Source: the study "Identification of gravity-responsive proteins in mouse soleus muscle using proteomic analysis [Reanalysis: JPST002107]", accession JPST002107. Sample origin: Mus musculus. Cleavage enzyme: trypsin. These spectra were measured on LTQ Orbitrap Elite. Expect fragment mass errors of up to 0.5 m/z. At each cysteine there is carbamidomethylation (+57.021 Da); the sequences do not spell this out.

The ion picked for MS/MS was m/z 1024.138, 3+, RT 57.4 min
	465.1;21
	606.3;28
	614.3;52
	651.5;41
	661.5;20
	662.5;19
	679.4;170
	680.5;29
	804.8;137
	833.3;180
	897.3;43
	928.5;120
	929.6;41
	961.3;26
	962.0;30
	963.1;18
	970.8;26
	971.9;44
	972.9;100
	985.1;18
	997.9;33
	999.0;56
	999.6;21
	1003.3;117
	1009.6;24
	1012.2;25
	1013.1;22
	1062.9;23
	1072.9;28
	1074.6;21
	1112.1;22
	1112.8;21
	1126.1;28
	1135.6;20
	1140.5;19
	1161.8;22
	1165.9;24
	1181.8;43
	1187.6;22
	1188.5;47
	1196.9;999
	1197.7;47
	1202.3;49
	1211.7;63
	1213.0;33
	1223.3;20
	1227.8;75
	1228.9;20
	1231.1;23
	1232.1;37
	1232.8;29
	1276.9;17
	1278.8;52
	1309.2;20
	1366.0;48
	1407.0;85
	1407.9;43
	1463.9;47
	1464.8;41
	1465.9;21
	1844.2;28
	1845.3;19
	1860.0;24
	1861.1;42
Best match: GLP[Oxidation]GP[Oxidation]PGAP[Oxidation]GPQGFQGPP[Oxidation]GEPGEP[Oxidation]GGSGPMGPR, 0.35; GLP[Oxidation]GPP[Oxidation]GAPGP[Oxidation]QGFQGPP[Oxidation]GEPGEP[Oxidation]GGSGPMGPR, 0.05
The fragments leave the site open.
Fragment ions for the first candidate:
	465.1;21 = ?
	606.3;28 = ?
	614.3;52 = y6
	651.5;41 = ?
	661.5;20 = ?
	662.5;19 = ?
	679.4;170 = b8
	680.5;29 = b8 isotope
	804.8;137 = y17++
	833.3;180 = y18++
	897.3;43 = y19++
	928.5;120 = y10
	929.6;41 = y10 isotope
	961.3;26 = ?
	962.0;30 = ?
	963.1;18 = ?
	970.8;26 = ?
	971.9;44 = ?
	972.9;100 = ?
	985.1;18 = ?
	997.9;33 = ?
	999.0;56 = ?
	999.6;21 = ?
	1003.3;117 = ?
	1009.6;24 = ?
	1012.2;25 = ?
	1013.1;22 = ?
	1062.9;23 = ?
	1072.9;28 = ?
	1074.6;21 = b12
	1112.1;22 = ?
	1112.8;21 = ?
	1126.1;28 = ?
	1135.6;20 = ?
	1140.5;19 = ?
	1161.8;22 = ?
	1165.9;24 = ?
	1181.8;43 = ?
	1187.6;22 = ?
	1188.5;47 = ?
	1196.9;999 = y25++
	1197.7;47 = ?
	1202.3;49 = ?
	1211.7;63 = y13
	1213.0;33 = ?
	1223.3;20 = ?
	1227.8;75 = ?
	1228.9;20 = ?
	1231.1;23 = ?
	1232.1;37 = ?
	1232.8;29 = ?
	1276.9;17 = ?
	1278.8;52 = b14
	1309.2;20 = y28++
	1366.0;48 = y29++
	1407.0;85 = b15
	1407.9;43 = b15 isotope
	1463.9;47 = b16
	1464.8;41 = b16 isotope
	1465.9;21 = ?
	1844.2;28 = ?
	1845.3;19 = ?
	1860.0;24 = b20
	1861.1;42 = ?